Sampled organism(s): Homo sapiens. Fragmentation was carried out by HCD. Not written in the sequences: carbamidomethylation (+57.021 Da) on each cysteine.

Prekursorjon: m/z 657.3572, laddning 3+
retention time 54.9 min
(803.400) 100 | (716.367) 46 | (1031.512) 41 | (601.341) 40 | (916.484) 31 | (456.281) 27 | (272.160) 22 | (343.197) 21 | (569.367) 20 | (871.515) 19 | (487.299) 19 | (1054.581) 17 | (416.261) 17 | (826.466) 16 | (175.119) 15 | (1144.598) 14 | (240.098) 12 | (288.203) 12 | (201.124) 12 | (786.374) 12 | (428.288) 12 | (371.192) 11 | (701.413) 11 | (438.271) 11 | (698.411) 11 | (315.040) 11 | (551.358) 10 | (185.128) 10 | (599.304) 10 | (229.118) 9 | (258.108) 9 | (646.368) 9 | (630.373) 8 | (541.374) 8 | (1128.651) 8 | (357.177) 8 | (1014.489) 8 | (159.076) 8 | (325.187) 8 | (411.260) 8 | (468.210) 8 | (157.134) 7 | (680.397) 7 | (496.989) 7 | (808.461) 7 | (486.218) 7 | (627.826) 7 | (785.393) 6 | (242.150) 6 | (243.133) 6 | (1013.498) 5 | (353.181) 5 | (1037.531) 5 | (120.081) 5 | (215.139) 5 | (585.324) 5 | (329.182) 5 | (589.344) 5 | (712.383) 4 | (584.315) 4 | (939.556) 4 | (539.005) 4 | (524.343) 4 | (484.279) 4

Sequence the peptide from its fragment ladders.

From precursor m/z 657.3572 and charge 3+, the neutral mass comes to 1969.050 Da.

In the y series, reading runs from the C-terminus and begins at water plus a proton (19.018):
y1 175.119: +156.101 = R
y2 288.203: +113.084 = L/I
y3 416.261: +128.058 = Q
y4 487.299: +71.038 = A
y5 601.341: +114.042 = N
y6 716.367: +115.026 = D
y7 803.400: +87.033 = S
y8 916.484: +113.084 = L/I
y9 1031.512: +115.028 = D
y10 1144.598: +113.086 = L/I
From the final y ion to the whole peptide (MH+): 825.46 = unidentified residues

Take a proton (1.007) as the start and read the b series from the N-terminus:
b2 159.076: +158.069 = possibly A + S, or G + T
b3 272.160: +113.084 = L/I
b4 343.197: +71.037 = A
b5 456.281: +113.084 = L/I
b6 569.367: +113.086 = L/I
b7 698.411: +129.044 = E
b8 826.466: +128.055 = Q
b9 939.556: +113.090 = L/I
b10 1054.581: +115.025 = D

Combined: [158.069]LALLEQLDLSDNAQLR. These steps give only the mass of each gap. Each L may be isoleucine.

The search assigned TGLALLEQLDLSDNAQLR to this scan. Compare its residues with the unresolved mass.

- TG: calculated 158.069, observed 158.069
The peptide's calculated mass is 1969.048 Da.

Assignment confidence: very high
Peak annotations: 157.134 (int(LA-CO)), 159.076 (b2), 175.119 (y1), 185.128 (int(LA)), 201.124 (int(LS)), 215.139 (int(LE-CO)), 229.118 (int(LD)), 240.098 (int(EQ-H2O)), 242.150 (int(QL)), 243.133 (int(LE)), 258.108 (int(EQ)), 272.160 (b3), 288.203 (y2), 325.187 (b4-H2O), 343.197 (b4), 353.181 (int(LEQ-H2O)), 357.177 (int(QLD)), 371.192 (int(LEQ)), 416.261 (y3), 428.288 (a5), 438.271 (b5-H2O), 456.281 (b5), 484.279 (int(LLEQ)), 486.218 (int(EQLD)), 487.299 (y4), 541.374 (a6), 551.358 (b6-H2O), 569.367 (b6), 584.315 (y5-NH3), 601.341 (y5), 627.826 (y11-H2O²⁺), 680.397 (b7-H2O), 698.411 (b7), 716.367 (y6), 785.393 (y7-H2O), 786.374 (y7-NH3), 803.400 (y7), 808.461 (b8-H2O), 826.466 (b8), 916.484 (y8), 939.556 (b9), 1013.498 (y9-H2O), 1014.489 (y9-NH3), 1031.512 (y9), 1054.581 (b10), 1144.598 (y10)